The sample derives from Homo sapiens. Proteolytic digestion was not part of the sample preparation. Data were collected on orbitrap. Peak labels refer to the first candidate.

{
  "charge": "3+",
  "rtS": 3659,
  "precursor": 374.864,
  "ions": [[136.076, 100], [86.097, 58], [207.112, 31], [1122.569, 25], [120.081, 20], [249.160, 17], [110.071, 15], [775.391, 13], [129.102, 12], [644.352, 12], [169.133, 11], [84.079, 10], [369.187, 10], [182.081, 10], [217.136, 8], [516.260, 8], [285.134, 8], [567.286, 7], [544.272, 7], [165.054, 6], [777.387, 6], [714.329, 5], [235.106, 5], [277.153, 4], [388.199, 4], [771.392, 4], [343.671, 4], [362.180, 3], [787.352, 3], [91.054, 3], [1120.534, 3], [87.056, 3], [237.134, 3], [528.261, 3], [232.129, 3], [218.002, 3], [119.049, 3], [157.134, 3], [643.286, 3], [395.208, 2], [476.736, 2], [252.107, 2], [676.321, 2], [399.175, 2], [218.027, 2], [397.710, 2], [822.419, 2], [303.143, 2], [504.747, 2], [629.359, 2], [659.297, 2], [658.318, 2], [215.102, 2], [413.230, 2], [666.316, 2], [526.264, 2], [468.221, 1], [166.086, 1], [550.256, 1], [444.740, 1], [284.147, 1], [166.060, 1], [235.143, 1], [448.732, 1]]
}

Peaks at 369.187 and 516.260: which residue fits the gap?
The distance between the peaks is 147.073, which fits the residue mass of phenylalanine (F), 147.068.

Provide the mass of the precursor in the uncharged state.
1121.570 Da, found by subtracting 1.00728 from the m/z and multiplying the difference by 3.

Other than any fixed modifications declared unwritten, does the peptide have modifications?
No modifications to list.

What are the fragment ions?
y2+ 232.129, y3+ 369.187, y4+ 516.260, y5+ 644.352, y6+ 775.391, y6++ 388.199, y7++ 444.740, b2+ 235.106, y2-NH3+ 215.102, a2+ 207.112, prec+ 1122.569, int. YL-CO 249.160, int. HN 252.107, int. YL 277.153, int. FH 285.134, int. FHN 399.175, int. KFH 413.230, int. MKFH 544.272, immonium K-NH3 84.079, immonium L/I 86.097, immonium N 87.056, immonium H 110.071, immonium F 120.081, immonium Y 136.076

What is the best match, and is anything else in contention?
* AYLMKFHNV (confidence 0.99)

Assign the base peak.
Ion: immonium Y. m/z: 136.076. Corresponds to the immonium ion of tyrosine.

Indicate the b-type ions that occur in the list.
b2.

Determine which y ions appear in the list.
y2, y3, y4, y5, y6 and y7.

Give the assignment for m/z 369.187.
m/z 369.187 is assigned as y3+, that is, the last 3 residues (HNV), charge 1+.